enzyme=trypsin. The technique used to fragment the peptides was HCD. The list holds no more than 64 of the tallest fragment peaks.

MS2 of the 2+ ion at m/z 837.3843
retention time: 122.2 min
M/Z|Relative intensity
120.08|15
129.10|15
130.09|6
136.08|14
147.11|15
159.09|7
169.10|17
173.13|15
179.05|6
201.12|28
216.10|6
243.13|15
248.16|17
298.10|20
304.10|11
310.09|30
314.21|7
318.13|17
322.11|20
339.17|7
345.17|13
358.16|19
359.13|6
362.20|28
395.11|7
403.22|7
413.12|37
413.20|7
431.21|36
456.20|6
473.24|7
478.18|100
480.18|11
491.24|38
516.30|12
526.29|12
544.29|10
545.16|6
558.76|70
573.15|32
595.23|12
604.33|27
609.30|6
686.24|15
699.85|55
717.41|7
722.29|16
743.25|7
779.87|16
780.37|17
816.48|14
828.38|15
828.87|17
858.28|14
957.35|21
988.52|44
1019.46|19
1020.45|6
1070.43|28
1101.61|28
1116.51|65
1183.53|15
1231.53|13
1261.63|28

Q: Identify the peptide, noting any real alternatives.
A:
1. DC(+57.02)HC(+57.02)LGDVLIENTK (prob. 0.99)

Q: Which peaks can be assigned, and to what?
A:
y1-H2O: 129.10
y1-NH3: 130.09
y1: 147.11
int. NT: 216.10
int. IE: 243.13
y2: 248.16
int. C(+57.02)H: 298.10
y3-NH3: 345.17
y3: 362.20
b3-H2O: 395.11
b3: 413.12
y4-H2O: 473.24
y4: 491.24
a4: 545.16
b4: 573.15
y5: 604.33
b5: 686.24
y12++: 699.85
y6: 717.41
b6: 743.25
y13++: 779.87
y13++ isotope: 780.37
y7: 816.48
p-H2O++: 828.38
p-NH3++: 828.87
b7: 858.28
b8: 957.35
y9: 988.52
b9: 1070.43
y10: 1101.61
y11: 1261.63

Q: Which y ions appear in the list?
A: y1, y2, y3, y4, y5, y6, y7, y9, y10, y11, y12 and y13.